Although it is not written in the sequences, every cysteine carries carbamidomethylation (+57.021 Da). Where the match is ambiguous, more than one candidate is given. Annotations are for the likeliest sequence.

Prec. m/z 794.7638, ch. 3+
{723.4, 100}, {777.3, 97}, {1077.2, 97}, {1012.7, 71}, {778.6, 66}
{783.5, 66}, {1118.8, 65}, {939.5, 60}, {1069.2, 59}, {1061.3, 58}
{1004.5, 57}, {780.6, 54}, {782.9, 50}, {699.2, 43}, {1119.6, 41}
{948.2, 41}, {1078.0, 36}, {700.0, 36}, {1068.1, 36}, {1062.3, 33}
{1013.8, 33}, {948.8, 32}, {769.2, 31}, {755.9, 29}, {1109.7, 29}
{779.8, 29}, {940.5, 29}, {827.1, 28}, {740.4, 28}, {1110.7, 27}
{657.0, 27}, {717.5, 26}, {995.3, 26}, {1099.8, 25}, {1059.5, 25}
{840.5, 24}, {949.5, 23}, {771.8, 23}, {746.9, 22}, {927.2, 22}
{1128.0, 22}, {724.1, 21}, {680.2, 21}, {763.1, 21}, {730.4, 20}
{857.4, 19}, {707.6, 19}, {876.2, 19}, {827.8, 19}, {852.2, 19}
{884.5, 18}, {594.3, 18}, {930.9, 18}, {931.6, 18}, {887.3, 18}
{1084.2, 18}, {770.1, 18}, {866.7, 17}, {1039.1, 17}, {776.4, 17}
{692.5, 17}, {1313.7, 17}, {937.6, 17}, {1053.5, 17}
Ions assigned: 1077.2 (y18^2+); 1012.7 (y17^2+); 778.6 (b13^2+); 1118.8 (b19^2+); 1061.3 (b18^2+); 1004.5 (b17^2+); 699.2 (y12^2+); 948.8 (y16^2+); 1109.7 (b19-H2O^2+); 840.5 (b7-NH3); 680.2 (y6); 857.4 (b7); 852.2 (b14^2+); 930.9 (b16^2+); 887.3 (b15^2+); 1313.7 (b11); 937.6 (y8-H2O)
Proposed sequence: TQEKEQIKTLNNKFASFIDK
Estimated confidence: firm
Modified residues: none
Theoretical neutral mass: 2381.2591 Da
Matched intensity: 31%
Protein match: Keratin, type II cytoskeletal 8 (KRT8, P05787)
Organism: Homo sapiens
Order taken from the database: T1-Q2, E5-I7, T9-N11, N12-K13

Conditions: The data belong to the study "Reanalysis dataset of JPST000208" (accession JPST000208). Biological source: Homo sapiens. Recorded for this sample: material: cultured cells; health: colorectal cancer; mixed cell lines: SW480 (non-metastatic) and SW620 (metastatic). Enzyme used for proteolysis: trypsin. Spectra were acquired on LTQ Orbitrap Velos. Expect fragment mass errors of up to 0.5 m/z.